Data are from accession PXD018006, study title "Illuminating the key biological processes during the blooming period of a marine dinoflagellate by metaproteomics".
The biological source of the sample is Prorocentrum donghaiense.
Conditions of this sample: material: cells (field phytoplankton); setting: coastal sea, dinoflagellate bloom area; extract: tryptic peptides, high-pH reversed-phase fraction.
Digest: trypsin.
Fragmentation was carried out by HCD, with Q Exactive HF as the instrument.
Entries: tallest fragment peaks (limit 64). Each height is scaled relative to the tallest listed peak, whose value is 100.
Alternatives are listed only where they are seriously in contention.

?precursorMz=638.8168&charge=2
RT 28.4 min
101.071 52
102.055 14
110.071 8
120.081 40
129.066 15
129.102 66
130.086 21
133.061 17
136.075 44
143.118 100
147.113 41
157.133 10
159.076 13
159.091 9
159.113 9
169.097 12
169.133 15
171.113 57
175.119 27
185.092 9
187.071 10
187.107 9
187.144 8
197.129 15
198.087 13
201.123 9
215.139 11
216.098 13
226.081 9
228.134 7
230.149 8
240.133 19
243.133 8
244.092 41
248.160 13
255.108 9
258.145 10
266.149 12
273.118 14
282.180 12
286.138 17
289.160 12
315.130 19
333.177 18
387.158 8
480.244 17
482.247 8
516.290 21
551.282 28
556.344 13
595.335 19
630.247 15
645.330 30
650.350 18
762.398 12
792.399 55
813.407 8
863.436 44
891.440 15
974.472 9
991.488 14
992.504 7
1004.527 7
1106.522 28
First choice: AVDQAFENLNR - 99%
Elemental formula: C54H85N17O19; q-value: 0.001; Protein match: Uncharacterized protein (PCOR1329_LOCUS66428, A0ABN9WGX3); Location: 680-690; Neutral mass: 1275.619 Da; Stretches of unproven order: A1-V2, N8-L9
Annotated peaks: 101.071 imm Q; 102.055 imm E; 120.081 imm F; 143.118 a2; 171.113 b2; 175.119 y1; 258.145 a3; 286.138 b3; 289.160 y2; 315.130 int(DQA); 516.290 y4; 645.330 y5; 792.399 y6; 863.436 y7; 974.472 y8-NH3; 991.488 y8; 1106.522 y9